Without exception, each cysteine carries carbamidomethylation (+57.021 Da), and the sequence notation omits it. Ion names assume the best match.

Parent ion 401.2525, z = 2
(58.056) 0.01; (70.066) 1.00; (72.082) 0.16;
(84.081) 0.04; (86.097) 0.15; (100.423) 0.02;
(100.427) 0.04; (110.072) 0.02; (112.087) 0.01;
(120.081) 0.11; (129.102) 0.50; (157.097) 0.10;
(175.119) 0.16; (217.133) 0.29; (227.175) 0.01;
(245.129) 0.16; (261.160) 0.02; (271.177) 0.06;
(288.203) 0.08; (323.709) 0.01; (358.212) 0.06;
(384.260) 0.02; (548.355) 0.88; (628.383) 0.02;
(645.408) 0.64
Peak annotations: 175.12 -> y1, 288.20 -> y2, 548.36 -> y4, 645.41 -> y5, 157.10 -> b2, 271.18 -> y2-17, 384.26 -> y3-17, 628.38 -> y5-17, 129.10 -> a2, 217.13 -> internal PF-28, 227.18 -> internal IL, 245.13 -> internal PF, 261.16 -> internal FI, 358.21 -> internal PFI, 70.07 -> Imm-P, 72.08 -> Imm-V, 86.10 -> Imm-L/I, 112.09 -> Imm-R-17, 120.08 -> Imm-F
Assignment: GVPFILR (0.95)
Mods: none | Chemical formula: C39H64N10O8 | Theoretical neutral mass: 800.4909 Da | Mass error: -0.5 ppm | Matched intensity: 97% | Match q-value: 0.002 | Protein match: Glucose-6-phosphate 1-dehydrogenase (A0A5K4F9P4) | Measured neutral mass: 800.490 Da | Order not shown by the fragments: G1-V2, F4-I5

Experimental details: Sample source (organism): Schistosoma mansoni. The study maps the proteins of the esophagus and gut of adult Schistosoma mansoni to find vaccine candidates targeted by protective immunity. Dissected esophageal fragments and male heads were compared by shotgun proteomics with the posterior third of the male body, used as a reference proteome for relative quantification. Recorded for this sample: material: esophageal fragment; time: adult, 45 days after mouse infection. Peptides were generated by digestion with trypsin.